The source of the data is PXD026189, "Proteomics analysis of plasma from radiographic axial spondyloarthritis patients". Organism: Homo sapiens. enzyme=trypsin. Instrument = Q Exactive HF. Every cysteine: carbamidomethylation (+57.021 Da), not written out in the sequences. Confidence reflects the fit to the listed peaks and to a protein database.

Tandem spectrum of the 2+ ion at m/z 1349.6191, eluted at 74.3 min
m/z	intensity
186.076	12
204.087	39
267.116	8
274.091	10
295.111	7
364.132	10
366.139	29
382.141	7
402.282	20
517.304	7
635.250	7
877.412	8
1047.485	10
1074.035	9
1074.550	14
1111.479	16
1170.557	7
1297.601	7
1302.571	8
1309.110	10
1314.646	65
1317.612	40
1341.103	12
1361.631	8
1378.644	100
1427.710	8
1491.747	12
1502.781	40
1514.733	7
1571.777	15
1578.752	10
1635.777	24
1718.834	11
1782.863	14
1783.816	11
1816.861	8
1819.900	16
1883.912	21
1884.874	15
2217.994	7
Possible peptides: {"MYSVNGYTFGSLPGLSM[Oxidation]CAEDRVK": "99%"}
Modifications: oxidation on M17 | Molecular formula: C116H180N30O38S3 | Mass error: -0.0 ppm | Backbone bonds with an ion: 13 of 23 | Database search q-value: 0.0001 | Species: Homo sapiens | Precursor neutral mass: 2697.224 Da
Fragment matches: [(1378.644, "y12"), (1314.646, "y12-CH4SO"), (1317.612, "precursor-CH4SO^2+"), (1635.777, "y15"), (1883.912, "y17"), (402.282, "y3"), (1819.900, "y17-CH4SO"), (1111.479, "y9"), (1571.777, "y15-CH4SO"), (1782.863, "y16"), (1341.103, "precursor-NH3^2+"), (1491.747, "y13"), (1047.485, "y9-CH4SO"), (364.132, "b3-H2O"), (1578.752, "y14"), (877.412, "y7"), (1361.631, "y12-NH3"), (267.116, "a2"), (1302.571, "b12-H2O"), (635.250, "b6-NH3"), (382.141, "b3"), (517.304, "y4"), (2217.994, "y20"), (295.111, "b2")]